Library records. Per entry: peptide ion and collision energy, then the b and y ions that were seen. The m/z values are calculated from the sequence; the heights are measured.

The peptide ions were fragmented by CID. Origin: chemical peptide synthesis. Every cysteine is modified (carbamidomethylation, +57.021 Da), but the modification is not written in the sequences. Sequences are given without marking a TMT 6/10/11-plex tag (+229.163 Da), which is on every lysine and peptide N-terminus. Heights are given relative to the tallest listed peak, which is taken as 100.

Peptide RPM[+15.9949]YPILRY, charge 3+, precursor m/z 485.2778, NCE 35
182.081 | 11 = y1
331.205 | 11 = y5^2+
338.182 | 17 = y2
502.283 | 11 = b6^2+
558.826 | 17 = b7^2+
636.876 | 100 = b8^2+
661.403 | 22 = y5

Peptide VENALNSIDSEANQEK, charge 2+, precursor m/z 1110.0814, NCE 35
329.239 | 3 = b1
376.276 | 8 = y1
458.281 | 20 = b2
505.318 | 2 = y2
572.324 | 14 = b3
633.377 | 16 = y3
643.361 | 32 = b4
747.420 | 11 = y4
756.445 | 32 = b5
818.457 | 32 = y5
870.488 | 35 = b6
881.444 | 3 = y14^2+
945.966 | 5 = y15^2+
947.500 | 8 = y6
957.520 | 14 = b7
1034.532 | 100 = y7
1070.604 | 10 = b8
1149.558 | 32 = y8
1185.631 | 96 = b9
1262.643 | 17 = y9
1272.663 | 5 = b10
1349.675 | 26 = y10
1401.706 | 10 = b11
1463.718 | 25 = y11
1472.743 | 10 = b12
1576.802 | 11 = y12
1586.786 | 15 = b13
1647.839 | 8 = y13
1714.844 | 3 = b14
1761.882 | 10 = y14
1843.887 | 6 = b15
1890.924 | 8 = y15

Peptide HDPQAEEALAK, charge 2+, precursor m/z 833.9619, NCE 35
367.229 | 8 = b1
376.276 | 9 = y1
447.313 | 8 = y2
482.256 | 86 = b2
554.267 | 1 = b8^2+
560.397 | 5 = y3
631.434 | 8 = y4
707.367 | 3 = b4
760.477 | 8 = y5
778.405 | 3 = b5
889.519 | 4 = y6
907.447 | 5 = b6
960.556 | 4 = y7
1036.490 | 5 = b7
1107.527 | 4 = b8
1185.668 | 100 = y9
1220.611 | 5 = b9
1291.648 | 6 = b10
1300.695 | 12 = y10

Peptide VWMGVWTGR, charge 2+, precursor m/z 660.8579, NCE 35
232.140 | 2 = y2
329.239 | 29 = b1
333.188 | 3 = y3
515.318 | 17 = b2
519.267 | 10 = y4
618.336 | 9 = y5
646.358 | 27 = b3
675.357 | 25 = y6
703.380 | 19 = b4
802.448 | 47 = b5
806.398 | 29 = y7
988.528 | 18 = b6
992.477 | 100 = y8
1089.575 | 9 = b7
1146.597 | 9 = b8

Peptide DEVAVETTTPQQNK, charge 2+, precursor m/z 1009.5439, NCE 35
345.197 | 11 = b1
376.276 | 5 = y1
474.240 | 28 = b2
490.319 | 7 = y2
573.308 | 27 = b3
573.819 | 5 = y8^2+
618.377 | 9 = y3
644.345 | 45 = b4
743.414 | 38 = b5
746.436 | 2 = y4
843.489 | 100 = y5
872.456 | 40 = b6
944.536 | 25 = y6
973.504 | 15 = b7
1045.584 | 18 = y7
1074.552 | 8 = b8
1146.632 | 34 = y8
1175.599 | 13 = b9
1275.674 | 36 = y9
1374.743 | 17 = y10
1400.711 | 2 = b11
1445.780 | 19 = y11
1528.769 | 3 = b12
1544.848 | 7 = y12
1642.812 | 2 = b13
1673.891 | 4 = y13

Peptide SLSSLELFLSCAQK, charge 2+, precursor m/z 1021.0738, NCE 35
317.202 | 8 = b1
376.276 | 22 = y1
430.286 | 13 = b2
504.334 | 14 = y2
517.318 | 17 = b3
575.371 | 16 = y3
604.350 | 30 = b4
717.434 | 31 = b5
719.402 | 2 = y10^2+
735.402 | 33 = y4
822.434 | 90 = y5
846.477 | 100 = b6
935.518 | 73 = y6
959.561 | 82 = b7
1082.587 | 76 = y7
1106.630 | 74 = b8
1195.671 | 59 = y8
1219.714 | 48 = b9
1306.746 | 21 = b10
1324.713 | 44 = y9
1437.797 | 13 = y10
1466.776 | 2 = b11
1524.829 | 16 = y11
1537.813 | 7 = b12
1611.861 | 17 = y12
1665.872 | 12 = b13
1724.945 | 6 = y13

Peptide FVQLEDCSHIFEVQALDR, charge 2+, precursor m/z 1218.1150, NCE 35
377.239 | 14 = b1
474.267 | 7 = y4
476.307 | 15 = b2
545.798 | 1 = y9^2+
602.326 | 10 = y5
604.366 | 35 = b3
673.324 | 26 = b9^2+
701.394 | 29 = y6
717.450 | 26 = b4
729.866 | 7 = b10^2+
795.372 | 2 = y13^2+
803.400 | 3 = b11^2+
830.437 | 15 = y7
846.492 | 27 = b5
867.922 | 16 = b12^2+
916.436 | 7 = y15^2+
917.456 | 7 = b13^2+
961.519 | 100 = b6
977.505 | 53 = y8
980.465 | 2 = y16^2+
981.485 | 13 = b14^2+
1017.004 | 8 = b15^2+
1029.999 | 7 = y17^2+
1073.546 | 5 = b16^2+
1090.589 | 23 = y9
1121.550 | 16 = b7
1131.059 | 16 = b17^2+
1208.582 | 3 = b8
1227.648 | 13 = y10
1314.680 | 18 = y11
1345.641 | 43 = b9
1458.725 | 36 = b10
1474.711 | 100 = y12
1589.738 | 41 = y13
1605.793 | 12 = b11
1718.780 | 24 = y14
1734.836 | 25 = b12
1831.864 | 20 = y15
1833.904 | 12 = b13
1959.923 | 8 = y16
1961.963 | 7 = b14

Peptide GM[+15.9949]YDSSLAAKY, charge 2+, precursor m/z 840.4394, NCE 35
539.339 | 14 = y2
610.376 | 18 = y3
681.413 | 18 = y4
712.317 | 43 = b4
749.902 | 43 = b10^2+
794.497 | 11 = y5
799.349 | 25 = b5
881.529 | 11 = y6
968.561 | 100 = y7
999.465 | 7 = b7
1070.503 | 11 = b8
1083.588 | 11 = y8
1141.540 | 7 = b9
1246.652 | 7 = y9

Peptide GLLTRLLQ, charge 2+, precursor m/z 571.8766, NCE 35
260.160 | 9 = y2
287.192 | 16 = b1
315.700 | 1 = y5^2+
372.242 | 16 = y6^2+
373.245 | 5 = y3
385.758 | 100 = b5^2+
400.276 | 30 = b2
428.784 | 13 = y7^2+
442.300 | 62 = b6^2+
498.842 | 91 = b7^2+
513.360 | 82 = b3
529.346 | 9 = y4
614.407 | 19 = b4
630.393 | 16 = y5
743.477 | 27 = y6
770.509 | 4 = b5
856.561 | 12 = y7
883.593 | 5 = b6
996.677 | 11 = b7

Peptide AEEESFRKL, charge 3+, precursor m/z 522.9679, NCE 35
301.207 | 5 = b1
323.234 | 3 = y3^2+
396.768 | 5 = y4^2+
430.250 | 16 = b2
440.284 | 100 = y5^2+
489.360 | 20 = y2
504.806 | 33 = y6^2+
539.772 | 5 = b7^2+
559.292 | 35 = b3
569.327 | 14 = y7^2+
633.848 | 4 = y8^2+
688.335 | 38 = b4
775.367 | 14 = b5
922.436 | 1 = b6

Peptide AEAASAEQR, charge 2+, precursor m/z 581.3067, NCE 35
175.119 | 9 = y1
252.132 | 2 = y4^2+
301.207 | 10 = b1
303.178 | 70 = y2
366.685 | 1 = y7^2+
430.250 | 26 = b2
431.207 | 6 = y8^2+
432.220 | 2 = y3
501.287 | 12 = b3
503.257 | 7 = y4
590.289 | 5 = y5
659.356 | 16 = b5
661.326 | 9 = y6
730.393 | 25 = b6
732.363 | 23 = y7
859.436 | 100 = b7
861.406 | 20 = y8
987.494 | 20 = b8

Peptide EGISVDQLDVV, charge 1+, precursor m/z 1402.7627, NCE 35
416.234 | 9 = b2
529.318 | 17 = b3
616.350 | 17 = b4
688.351 | 6 = y6
715.419 | 14 = b5
830.446 | 100 = b6
958.504 | 31 = b7
1044.557 | 14 = y10
1071.588 | 20 = b8
1186.615 | 57 = b9
1285.684 | 17 = b10